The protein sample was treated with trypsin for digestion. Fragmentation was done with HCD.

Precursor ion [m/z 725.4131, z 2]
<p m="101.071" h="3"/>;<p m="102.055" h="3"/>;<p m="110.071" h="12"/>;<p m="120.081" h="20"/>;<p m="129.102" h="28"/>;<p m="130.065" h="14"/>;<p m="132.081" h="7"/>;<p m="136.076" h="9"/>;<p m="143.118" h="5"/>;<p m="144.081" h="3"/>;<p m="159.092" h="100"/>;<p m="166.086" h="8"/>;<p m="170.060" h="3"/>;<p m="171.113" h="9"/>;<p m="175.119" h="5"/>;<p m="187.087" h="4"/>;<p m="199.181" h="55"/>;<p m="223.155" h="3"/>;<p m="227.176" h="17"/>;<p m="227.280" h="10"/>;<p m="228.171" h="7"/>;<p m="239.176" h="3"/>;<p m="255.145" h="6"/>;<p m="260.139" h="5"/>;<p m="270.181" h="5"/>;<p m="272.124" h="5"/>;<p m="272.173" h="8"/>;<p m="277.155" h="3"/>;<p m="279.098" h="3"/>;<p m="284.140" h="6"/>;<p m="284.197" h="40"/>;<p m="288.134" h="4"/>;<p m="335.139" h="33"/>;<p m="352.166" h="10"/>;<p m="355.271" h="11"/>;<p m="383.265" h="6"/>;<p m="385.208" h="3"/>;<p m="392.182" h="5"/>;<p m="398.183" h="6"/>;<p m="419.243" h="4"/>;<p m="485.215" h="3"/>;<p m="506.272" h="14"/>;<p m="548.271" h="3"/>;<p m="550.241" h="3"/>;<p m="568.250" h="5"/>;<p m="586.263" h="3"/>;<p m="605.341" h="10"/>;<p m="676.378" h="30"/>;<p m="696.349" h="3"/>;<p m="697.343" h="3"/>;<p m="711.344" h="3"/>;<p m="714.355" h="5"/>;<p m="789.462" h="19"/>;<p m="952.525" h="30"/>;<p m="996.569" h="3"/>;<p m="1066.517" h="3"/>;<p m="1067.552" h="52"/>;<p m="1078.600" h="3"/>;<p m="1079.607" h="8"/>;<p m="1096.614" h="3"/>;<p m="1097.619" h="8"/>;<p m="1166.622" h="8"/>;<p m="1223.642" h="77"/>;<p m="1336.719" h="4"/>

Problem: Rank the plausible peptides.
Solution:
- LIGVDYLAVSFPR 0.99

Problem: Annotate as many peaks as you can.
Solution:
- 175.119: y1
- 272.173: y2
- 419.243: y3
- 506.272: y4
- 605.341: y5
- 676.378: y6
- 789.462: y7
- 952.525: y8
- 1067.552: y9
- 1166.622: y10
- 1223.642: y11
- 1336.719: y12
- 227.176: b2
- 284.197: b3
- 383.265: b4
- 255.145: y2-NH3
- 199.181: a2
- 355.271: a4
- 143.118: internal IG-CO
- 171.113: internal IG
- 270.181: internal IGV
- 272.124: internal GVD
- 277.155: internal YL
- 279.098: internal DY
- 385.208: internal IGVD
- 392.182: internal DYL
- 120.081: imm(F)
- 136.076: imm(Y)